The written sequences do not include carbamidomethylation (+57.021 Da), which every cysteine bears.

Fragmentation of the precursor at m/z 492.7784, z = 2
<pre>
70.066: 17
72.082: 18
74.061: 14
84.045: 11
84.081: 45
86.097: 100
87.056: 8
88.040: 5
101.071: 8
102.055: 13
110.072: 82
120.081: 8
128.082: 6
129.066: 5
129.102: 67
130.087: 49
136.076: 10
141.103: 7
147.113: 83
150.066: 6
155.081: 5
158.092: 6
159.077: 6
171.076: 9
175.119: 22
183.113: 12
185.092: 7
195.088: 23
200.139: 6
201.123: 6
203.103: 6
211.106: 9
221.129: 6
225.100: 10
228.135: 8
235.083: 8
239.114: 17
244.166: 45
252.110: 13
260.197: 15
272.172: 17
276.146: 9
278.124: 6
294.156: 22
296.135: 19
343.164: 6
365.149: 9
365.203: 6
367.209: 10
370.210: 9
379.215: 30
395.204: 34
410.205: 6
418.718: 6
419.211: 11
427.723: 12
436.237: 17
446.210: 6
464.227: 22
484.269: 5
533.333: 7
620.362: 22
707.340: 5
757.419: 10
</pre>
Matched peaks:
* 147.113 = y1 +K
* 260.197 = y2 +L
* 533.333 = y5 +ATT
* 620.362 = y6 +S
* 757.419 = y7 +H
* 379.215 = y7²⁺
* 436.237 = y8²⁺ +N
* 228.135 = b2 +IN
* 129.102 = y1-H2O
* 130.087 = y1-NH3
* 370.210 = y7-H2O²⁺
* 427.723 = y8-NH3²⁺
* 211.106 = b2-NH3
* 200.139 = a2
* 484.269 = prec-NH3²⁺
* 159.077 = internal SA
* 185.092 = internal TT-H2O
* 203.103 = internal TT
* 225.100 = internal HS
* 252.110 = internal NH
* 278.124 = internal HSA-H2O
* 296.135 = internal HSA
* 74.061 = imm T
* 84.081 = imm K-NH3
* 86.097 = imm L/I
* 87.056 = imm N
* 110.072 = imm H
Top candidate: INHSATTLK 99%
Mods: none
Molecular formula: C42H73N13O14
Precursor error: +2.3 ppm
Bonds covered: 6 of 8
Source protein: 26S protease regulatory subunit 6A (rpt-5, O76371)
Protein positions: 55-63
Neutral mass: 983.542 Da

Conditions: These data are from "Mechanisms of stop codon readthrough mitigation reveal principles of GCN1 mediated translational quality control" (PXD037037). Species listed for the study: Caenorhabditis elegans and Homo sapiens. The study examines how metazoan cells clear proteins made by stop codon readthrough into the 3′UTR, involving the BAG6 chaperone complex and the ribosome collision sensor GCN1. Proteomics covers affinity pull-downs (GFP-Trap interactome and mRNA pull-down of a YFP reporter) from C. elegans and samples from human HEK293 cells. The proteins were cleaved with trypsin. Instrument used: Q Exactive HF. Fragmentation used: HCD.